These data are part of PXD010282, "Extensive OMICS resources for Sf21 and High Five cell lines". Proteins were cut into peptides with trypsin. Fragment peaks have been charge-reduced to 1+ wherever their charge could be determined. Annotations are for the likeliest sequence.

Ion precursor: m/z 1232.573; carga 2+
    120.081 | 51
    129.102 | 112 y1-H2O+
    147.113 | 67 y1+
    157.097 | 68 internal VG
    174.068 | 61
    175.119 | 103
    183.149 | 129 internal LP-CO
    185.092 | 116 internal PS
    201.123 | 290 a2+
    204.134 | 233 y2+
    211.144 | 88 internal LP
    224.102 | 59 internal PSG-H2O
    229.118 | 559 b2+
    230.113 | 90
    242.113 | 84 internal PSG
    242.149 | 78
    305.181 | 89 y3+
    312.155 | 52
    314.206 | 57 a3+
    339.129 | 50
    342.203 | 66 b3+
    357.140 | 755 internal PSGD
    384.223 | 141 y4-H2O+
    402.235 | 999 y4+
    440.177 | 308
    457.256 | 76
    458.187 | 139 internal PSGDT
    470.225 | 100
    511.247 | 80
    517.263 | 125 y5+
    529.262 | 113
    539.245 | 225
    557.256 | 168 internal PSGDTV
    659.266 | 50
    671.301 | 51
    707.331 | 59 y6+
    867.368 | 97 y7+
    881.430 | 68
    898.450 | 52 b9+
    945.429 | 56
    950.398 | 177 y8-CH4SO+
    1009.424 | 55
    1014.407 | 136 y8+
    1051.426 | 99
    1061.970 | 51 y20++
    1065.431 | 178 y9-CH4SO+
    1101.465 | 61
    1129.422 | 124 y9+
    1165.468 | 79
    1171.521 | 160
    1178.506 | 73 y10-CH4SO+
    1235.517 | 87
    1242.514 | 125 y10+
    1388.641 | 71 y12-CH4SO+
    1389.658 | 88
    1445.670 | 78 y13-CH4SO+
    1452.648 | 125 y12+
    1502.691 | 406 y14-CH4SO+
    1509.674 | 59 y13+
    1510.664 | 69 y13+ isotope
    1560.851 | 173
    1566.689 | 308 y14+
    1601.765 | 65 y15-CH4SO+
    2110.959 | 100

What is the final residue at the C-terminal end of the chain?
Lysine, symbol K.

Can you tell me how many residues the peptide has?
Its length is 23 residues.

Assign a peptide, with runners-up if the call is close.
VELPSGDTVGGPILDM[Oxidation]C[Carbamidomethyl]W[Trp->Kynurenin]DPTGK (highly likely, 90%)

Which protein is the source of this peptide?
Aladin (LOC118271610, A0A9R0ELQ7, Spodoptera frugiperda), residues 377 to 399.

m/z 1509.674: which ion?
m/z 1509.674 is y13+: the last 13 residues (GPILDMCWDPTGK), charge 1+.